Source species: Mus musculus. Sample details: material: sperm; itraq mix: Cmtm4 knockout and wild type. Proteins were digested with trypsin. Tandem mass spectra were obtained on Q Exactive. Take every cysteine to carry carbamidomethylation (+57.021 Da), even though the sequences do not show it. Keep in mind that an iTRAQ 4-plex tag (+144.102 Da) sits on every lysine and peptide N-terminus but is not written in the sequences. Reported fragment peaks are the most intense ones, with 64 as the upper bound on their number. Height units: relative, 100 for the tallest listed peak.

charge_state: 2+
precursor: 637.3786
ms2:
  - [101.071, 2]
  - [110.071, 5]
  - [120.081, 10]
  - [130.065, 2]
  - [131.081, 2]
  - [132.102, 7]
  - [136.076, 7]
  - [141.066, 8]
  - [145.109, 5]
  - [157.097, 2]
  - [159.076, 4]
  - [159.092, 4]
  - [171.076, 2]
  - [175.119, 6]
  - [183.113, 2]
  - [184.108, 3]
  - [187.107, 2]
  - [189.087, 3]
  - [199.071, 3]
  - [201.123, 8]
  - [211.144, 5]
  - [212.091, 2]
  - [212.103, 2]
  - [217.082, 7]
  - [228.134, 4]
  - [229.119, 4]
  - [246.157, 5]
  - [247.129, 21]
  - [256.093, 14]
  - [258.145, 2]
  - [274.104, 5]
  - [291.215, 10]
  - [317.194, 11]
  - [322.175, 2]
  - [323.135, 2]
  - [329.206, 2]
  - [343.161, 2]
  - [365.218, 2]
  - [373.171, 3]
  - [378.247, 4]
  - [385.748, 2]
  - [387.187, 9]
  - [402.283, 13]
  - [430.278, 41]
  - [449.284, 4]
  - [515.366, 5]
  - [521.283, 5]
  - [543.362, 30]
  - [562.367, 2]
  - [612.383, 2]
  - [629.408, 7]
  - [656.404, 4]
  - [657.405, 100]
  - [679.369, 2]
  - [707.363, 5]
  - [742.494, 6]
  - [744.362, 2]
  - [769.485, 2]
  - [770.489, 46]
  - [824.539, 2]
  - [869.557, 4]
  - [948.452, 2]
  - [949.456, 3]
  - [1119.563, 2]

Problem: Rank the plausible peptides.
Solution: TALLNLVGTDL (0.99)

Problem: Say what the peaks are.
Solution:
131.081 → int. GT-CO
132.102 → y1
141.066 → int. GT-H2O
145.109 → whole tag
157.097 → int. VG
159.076 → int. GT
189.087 → int. TD-CO
199.071 → int. TD-H2O
217.082 → int. TD
228.134 → int. LN
229.119 → y2-H2O
246.157 → b1
247.129 → y2
256.093 → int. GTD-H2O
258.145 → int. VGT
274.104 → int. GTD
317.194 → b2
373.171 → int. VGTD
387.187 → y4-H2O
402.283 → a3
430.278 → b3
515.366 → a4
543.362 → b4
629.408 → a5
657.405 → b5
742.494 → a6
770.489 → b6
869.557 → b7

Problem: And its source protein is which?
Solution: Annexin A8 (Anxa8, O35640), residues 317 to 327.